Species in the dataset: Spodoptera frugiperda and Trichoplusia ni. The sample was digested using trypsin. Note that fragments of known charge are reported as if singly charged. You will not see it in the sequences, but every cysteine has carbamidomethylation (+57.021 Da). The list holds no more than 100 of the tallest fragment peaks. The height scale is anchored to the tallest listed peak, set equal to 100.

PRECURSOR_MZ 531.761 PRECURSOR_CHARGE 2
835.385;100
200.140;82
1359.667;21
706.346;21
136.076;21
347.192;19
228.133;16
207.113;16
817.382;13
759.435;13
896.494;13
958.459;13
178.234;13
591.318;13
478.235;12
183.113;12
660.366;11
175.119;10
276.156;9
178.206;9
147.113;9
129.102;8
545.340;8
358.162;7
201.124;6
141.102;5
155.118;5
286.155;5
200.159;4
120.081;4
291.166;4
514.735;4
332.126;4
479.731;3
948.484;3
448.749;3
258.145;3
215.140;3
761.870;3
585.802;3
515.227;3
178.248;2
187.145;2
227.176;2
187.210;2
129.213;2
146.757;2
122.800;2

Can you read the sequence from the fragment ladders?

Precursor m/z 531.761 at 2+ works out to 1061.507 Da neutral mass.

The y series goes from the C-terminus, and its starting value is water plus a proton (19.018):
y1 147.113: +128.095 = K
y2 276.156: +129.043 = E
y3 347.192: +71.036 = A
y4 478.235: +131.043 = M
y5 591.318: +113.083 = L/I
y6 706.346: +115.028 = D
y7 835.385: +129.039 = E
y8 948.484: +113.099 = L/I
From the final y ion to the full peptide (MH+): 114.03 = N

The match is NIEDIMAEK (calculated mass 1061.506 Da). The ladders do not distinguish L from I.

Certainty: 99%
Fragment matches: y1 +K 147.113; y2 +E 276.156; y3 +A 347.192; y4 +M 478.235; y5 +I 591.318; y6 +D 706.346; y7 +E 835.385; y8 +I 948.484; b2 +NI 228.133; y1-H2O 129.102; y2-H2O 258.145; y7-H2O 817.382; a2 200.140; MAE internal 332.126; IED internal 358.162